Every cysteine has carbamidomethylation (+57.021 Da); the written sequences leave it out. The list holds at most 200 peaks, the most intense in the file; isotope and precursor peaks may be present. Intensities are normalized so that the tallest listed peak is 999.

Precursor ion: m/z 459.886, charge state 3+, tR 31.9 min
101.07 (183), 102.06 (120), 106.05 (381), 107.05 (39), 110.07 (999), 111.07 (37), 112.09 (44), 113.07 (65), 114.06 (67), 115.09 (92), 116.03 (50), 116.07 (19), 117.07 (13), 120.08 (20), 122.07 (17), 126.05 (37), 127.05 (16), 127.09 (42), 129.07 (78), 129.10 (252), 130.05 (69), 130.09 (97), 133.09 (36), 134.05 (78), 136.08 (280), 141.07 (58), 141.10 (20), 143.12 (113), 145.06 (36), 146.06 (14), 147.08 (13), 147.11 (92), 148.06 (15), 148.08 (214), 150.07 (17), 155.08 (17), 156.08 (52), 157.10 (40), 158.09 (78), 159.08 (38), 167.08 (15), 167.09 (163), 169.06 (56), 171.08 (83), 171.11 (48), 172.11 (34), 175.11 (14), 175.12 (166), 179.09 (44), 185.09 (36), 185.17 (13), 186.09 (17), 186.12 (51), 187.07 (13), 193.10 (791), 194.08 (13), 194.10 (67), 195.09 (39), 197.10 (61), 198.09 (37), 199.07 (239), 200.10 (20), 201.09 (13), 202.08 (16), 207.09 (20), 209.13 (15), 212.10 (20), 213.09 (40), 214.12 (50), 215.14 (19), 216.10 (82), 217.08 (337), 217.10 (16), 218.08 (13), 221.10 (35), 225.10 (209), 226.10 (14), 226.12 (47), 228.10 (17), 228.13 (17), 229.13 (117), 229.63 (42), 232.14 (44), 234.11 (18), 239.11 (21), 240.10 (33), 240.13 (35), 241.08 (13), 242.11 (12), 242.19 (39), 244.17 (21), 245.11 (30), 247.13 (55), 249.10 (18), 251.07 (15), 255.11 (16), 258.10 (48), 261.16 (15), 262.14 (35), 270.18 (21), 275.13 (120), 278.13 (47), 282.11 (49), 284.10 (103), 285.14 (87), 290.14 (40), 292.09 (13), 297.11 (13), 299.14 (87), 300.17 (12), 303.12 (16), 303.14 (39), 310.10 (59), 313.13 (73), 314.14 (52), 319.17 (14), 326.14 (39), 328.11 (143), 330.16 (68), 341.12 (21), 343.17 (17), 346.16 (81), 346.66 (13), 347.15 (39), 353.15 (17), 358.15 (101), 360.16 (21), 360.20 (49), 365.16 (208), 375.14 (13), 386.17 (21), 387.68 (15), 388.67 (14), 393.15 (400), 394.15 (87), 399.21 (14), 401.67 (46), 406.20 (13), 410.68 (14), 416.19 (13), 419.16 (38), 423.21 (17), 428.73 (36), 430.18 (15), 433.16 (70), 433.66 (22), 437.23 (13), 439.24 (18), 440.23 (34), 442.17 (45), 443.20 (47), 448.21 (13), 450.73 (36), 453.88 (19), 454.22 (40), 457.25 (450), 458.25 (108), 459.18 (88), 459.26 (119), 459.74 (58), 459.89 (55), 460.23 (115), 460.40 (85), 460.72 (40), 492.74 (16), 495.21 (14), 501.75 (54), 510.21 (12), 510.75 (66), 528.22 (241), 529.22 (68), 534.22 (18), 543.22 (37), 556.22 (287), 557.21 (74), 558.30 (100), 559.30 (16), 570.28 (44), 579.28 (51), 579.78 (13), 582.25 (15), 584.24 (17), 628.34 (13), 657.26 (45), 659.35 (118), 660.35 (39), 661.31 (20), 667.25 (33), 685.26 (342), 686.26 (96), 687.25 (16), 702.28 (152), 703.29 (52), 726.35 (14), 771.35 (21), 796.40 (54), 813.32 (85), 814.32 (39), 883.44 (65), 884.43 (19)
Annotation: 175.12 = y1, 232.14 = y2, 360.20 = y3, 457.25 = y4, 229.13 = y4++, 558.30 = y5, 659.35 = y6, 796.40 = y7, 883.44 = y8, 510.75 = y9++, 579.28 = y10++, 358.15 = b3, 495.21 = b4, 582.25 = b5, 360.16 = b6++, 410.68 = b7++, 158.09 = y1-NH3, 343.17 = y3-NH3, 439.24 = y4-H2O, 440.23 = y4-NH3, 501.75 = y9-H2O++, 570.28 = y10-H2O++, 401.67 = b7-H2O++, 193.10 = a2, 330.16 = a3, 453.88 = p-H2O+++, 459.89 = p+++, 101.07 = imm Q, 110.07 = imm H, 112.09 = imm R-NH3, 136.08 = imm Y, 111.07 = imm H isotope, 194.10 = a2 isotope, 229.63 = y4++ isotope, 458.25 = y4 isotope, 559.30 = y5 isotope, 579.78 = y10++ isotope, 660.35 = y6 isotope
Possible identities:
#1 GYHHSHTTPQGR	0.99
Molecular formula: C58H84N22O18
Monoisotopic mass: 1376.6334 Da
Explained intensity: 33%
Bonds covered: 10 of 11
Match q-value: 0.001
Protein: Filaggrin (FLG, P20930)
Protein positions: 1516-1527
Measured neutral mass: 1376.636 Da
Specificity: one end was not made by the enzyme
Order not shown by the fragments: G1-Y2

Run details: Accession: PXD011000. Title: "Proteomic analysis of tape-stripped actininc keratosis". The specimen is from Homo sapiens. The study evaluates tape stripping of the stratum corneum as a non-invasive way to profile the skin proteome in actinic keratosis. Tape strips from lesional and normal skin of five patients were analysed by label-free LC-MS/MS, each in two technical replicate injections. Tape-stripped stratum corneum; RapiGest extraction with sonication and heating, TCEP reduction, iodoacetamide alkylation, trypsin digestion, Oasis HLB desalting; label-free LC-MS/MS on Q Exactive. Experimental condition: material: skin stratum corneum (tape strip); clinical group: normal skin. Protein digestion was performed with trypsin. Acquired on Q Exactive with HCD.